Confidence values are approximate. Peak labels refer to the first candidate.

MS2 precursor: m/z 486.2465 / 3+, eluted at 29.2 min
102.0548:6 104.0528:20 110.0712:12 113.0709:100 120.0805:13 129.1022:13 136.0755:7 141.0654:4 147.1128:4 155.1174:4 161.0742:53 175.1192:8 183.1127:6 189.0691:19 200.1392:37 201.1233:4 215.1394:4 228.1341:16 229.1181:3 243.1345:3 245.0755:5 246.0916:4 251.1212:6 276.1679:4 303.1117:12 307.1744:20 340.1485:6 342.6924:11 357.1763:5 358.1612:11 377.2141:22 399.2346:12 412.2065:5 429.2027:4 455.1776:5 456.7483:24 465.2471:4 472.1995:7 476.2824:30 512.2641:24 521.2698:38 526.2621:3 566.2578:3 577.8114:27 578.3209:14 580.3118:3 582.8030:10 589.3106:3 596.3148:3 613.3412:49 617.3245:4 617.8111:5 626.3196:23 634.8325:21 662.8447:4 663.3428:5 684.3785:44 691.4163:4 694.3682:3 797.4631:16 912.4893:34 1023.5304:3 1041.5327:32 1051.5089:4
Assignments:
y1 +R 175.1192
y2 +T 276.1679
y3 +T 377.2141
y4 +V 476.2824
y5 +H 613.3412
y5^2 307.1744
y6 +A 684.3785
y6^2 342.6924
y7 +L 797.4631
y7^2 399.2346
y8 +D 912.4893
y8^2 456.7483
y9 +E 1041.5327
y9^2 521.2698
y10^2 +L 577.8114
y11^2 +N 634.8325
b2 +GM 189.0691
b3 +N 303.1117
y5-NH3 596.3148
y9-H2O 1023.5304
y9-H2O^2 512.2641
y11-NH3^2 626.3196
a2 161.0742
int. VT-H2O 183.1127
int. NL-CO 200.1392
int. VT 201.1233
int. LE-CO 215.1394
int. NL 228.1341
int. DL 229.1181
int. LE 243.1345
int. ED 245.0755
int. MN 246.0916
int. LED-H2O 340.1485
int. NLE 357.1763
int. LED 358.1612
immonium E 102.0548
immonium M 104.0528
immonium H 110.0712
Likeliest peptide: GMNLEDLAHVTTR (0.99)
Modified residues: none
Chemical formula: C60H101N19O21S
Calculated monoisotopic mass: 1455.7140 Da
Error: +2.5 ppm
Bond coverage: 11 of 12
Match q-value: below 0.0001
Protein match: TatD-related deoxyribonuclease (Amuc_0822, B2UQC0)
Organism: Akkermansia muciniphila
Precursor neutral mass: 1455.718 Da

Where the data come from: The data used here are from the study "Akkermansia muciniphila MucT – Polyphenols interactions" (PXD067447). Material from Akkermansia muciniphila ATCC BAA-835 was analysed. The protease here was trypsin. Acquired on Orbitrap Exploris 480 with HCD.